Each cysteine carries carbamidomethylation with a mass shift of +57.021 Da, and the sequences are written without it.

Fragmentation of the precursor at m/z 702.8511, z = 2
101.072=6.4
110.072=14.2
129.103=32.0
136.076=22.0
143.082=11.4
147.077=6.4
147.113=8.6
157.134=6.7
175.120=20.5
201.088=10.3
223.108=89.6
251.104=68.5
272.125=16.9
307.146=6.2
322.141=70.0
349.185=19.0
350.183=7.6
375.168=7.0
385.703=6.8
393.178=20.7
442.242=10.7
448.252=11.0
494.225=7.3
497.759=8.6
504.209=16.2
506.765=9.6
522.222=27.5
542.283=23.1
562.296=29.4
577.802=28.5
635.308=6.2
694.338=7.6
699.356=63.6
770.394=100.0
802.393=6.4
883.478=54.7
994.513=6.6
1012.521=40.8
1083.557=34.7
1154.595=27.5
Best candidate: SYAAEIAHNVSSR
Probability: 99%
Mods: none | Mass error: +5.9 ppm | Cleavages seen: 10 of 12 | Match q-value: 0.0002 | Source protein: 60S ribosomal protein L32 (NEMVEDRAFT_v1g240738, A7RU93) | Position in protein: 92-104 | Organism: Nematostella vectensis
Fragment annotation:
y7: 770.394
a2: 223.108
b3: 322.141
b2: 251.104
y6: 699.356
y8: 883.478
y9: 1012.521
y10: 1083.557
y5: 562.296
y11^2: 577.802
b5: 522.222
y11: 1154.595
y10^2: 542.283
Imm-Y: 136.076
b4: 393.178
y1: 175.120
y3: 349.185
internal AAE: 272.125
b5-H2O: 504.209
Imm-H: 110.072
internal AA: 143.082
y4: 448.252
y8^2: 442.242
internal AE: 201.088
y9^2: 506.765
y9-H2O^2: 497.759
prec-NH3^2: 694.338
y6^2: 350.183
a5: 494.225
b4-H2O: 375.168
y7^2: 385.703
y9-H2O: 994.513
b6: 635.308

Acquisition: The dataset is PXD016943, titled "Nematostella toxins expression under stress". The analysed material came from Nematostella vectensis. Sample conditions: material: whole polyps (3 females pooled); strain: North Carolina population; treatment: control (20 °C, normal conditions). The proteins underwent trypsin digestion. Measured on Q Exactive (HCD).